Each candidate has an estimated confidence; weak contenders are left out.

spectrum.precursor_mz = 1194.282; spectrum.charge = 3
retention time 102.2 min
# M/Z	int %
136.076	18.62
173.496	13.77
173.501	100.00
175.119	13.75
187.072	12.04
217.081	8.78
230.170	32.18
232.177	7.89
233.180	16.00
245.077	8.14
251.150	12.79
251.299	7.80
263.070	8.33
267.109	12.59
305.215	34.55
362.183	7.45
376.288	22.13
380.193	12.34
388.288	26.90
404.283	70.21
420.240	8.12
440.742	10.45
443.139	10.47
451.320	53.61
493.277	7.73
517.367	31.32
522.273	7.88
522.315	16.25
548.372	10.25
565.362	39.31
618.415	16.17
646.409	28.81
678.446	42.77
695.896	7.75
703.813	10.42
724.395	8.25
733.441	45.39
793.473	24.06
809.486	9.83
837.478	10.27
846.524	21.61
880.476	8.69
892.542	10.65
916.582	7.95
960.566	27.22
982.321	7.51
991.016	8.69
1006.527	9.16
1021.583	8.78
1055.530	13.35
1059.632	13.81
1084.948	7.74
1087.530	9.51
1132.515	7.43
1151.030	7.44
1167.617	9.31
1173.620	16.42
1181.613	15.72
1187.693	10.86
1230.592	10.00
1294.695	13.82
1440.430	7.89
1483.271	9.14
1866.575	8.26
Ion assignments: {"451.320": "y1", "565.362": "y2", "678.446": "y3", "793.473": "y4", "892.542": "y5", "1021.583": "y6", "1181.613": "y7", "1294.695": "y8", "404.283": "b1", "517.367": "b2", "646.409": "b3", "733.441": "b4", "846.524": "b5", "960.566": "b6", "1059.632": "b7", "1187.693": "b8", "1087.530": "b16++", "376.288": "a1", "618.415": "a3", "217.081": "internal ES", "245.077": "internal DE", "251.150": "internal LH", "263.070": "internal M(+15.99)D", "267.109": "internal HE", "362.183": "internal LHE-H2O", "380.193": "internal LHE", "493.277": "internal LHEI", "305.215": "cleaved tag"}
Candidate peptides: {"(+304.21)-VLESINVQM(+15.99)DEDTLHEILC(+57.02)EVDLNK(+304.21)": "99%"}
PTMs: a TMTpro tag on the N-terminus, oxidation on M9, carbamidomethylation on C19 and a TMTpro tag on K25
Molecular formula: C141[13C]14H256N34[15N]4O53S2
Explained intensity: 55%
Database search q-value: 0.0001
Protein match: Glycerol-3-phosphate dehydrogenase, mitochondrial (Gpd2, P35571)
Protein's organism: Rattus norvegicus
Observed mass: 3579.824 Da

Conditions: Organism(s): Rattus norvegicus. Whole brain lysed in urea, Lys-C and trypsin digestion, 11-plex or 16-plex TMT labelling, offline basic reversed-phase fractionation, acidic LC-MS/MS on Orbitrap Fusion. Conditions of this sample: material: whole brain. The digest was prepared with trypsin. Which instrument and fragmentation? Orbitrap Fusion and HCD.